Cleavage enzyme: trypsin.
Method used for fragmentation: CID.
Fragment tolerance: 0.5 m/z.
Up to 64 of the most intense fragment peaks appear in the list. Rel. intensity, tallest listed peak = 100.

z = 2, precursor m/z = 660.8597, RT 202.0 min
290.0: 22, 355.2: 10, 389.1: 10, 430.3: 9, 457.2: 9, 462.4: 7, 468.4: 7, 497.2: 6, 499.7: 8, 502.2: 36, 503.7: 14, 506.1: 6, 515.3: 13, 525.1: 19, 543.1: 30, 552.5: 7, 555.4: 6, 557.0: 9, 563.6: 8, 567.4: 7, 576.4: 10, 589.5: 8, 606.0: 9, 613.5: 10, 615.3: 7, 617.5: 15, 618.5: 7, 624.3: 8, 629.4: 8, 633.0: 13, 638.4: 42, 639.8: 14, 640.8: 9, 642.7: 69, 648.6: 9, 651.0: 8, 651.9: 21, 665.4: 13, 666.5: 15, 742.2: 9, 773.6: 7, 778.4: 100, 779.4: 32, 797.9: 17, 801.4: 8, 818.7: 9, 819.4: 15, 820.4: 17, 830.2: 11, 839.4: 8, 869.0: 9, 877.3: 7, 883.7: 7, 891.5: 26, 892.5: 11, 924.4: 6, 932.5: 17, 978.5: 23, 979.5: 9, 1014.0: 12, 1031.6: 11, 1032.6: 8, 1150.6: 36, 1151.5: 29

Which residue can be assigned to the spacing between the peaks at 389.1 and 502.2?
The match is leucine or isoleucine (L/I): gap 113.1, residue mass 113.1.

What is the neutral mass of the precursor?
It comes to 1319.705 Da, via (m/z − 1.00728) × 2.

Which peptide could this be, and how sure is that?
GIGDSLIYLVDR
Probability correct: 99%

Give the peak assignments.
y2+ = 290.0; y3+ = 389.1; y4+ = 502.2; y5+ = 665.4; y6+ = 778.4; y7+ = 891.5; y8+ = 978.5; y10+ = 1150.6; b6+ = 543.1; b8+ = 819.4; b9+ = 932.5; b10+ = 1031.6; b8-H2O+ = 801.4; a6+ = 515.3; precursor-H2O++ = 651.9; y6+ isotope = 779.4; y7+ isotope = 892.5; y8+ isotope = 979.5; b10+ isotope = 1032.6; y10+ isotope = 1151.5

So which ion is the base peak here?
m/z 778.4, ion y6+, the last 6 residues (IYLVDR), charge 1+.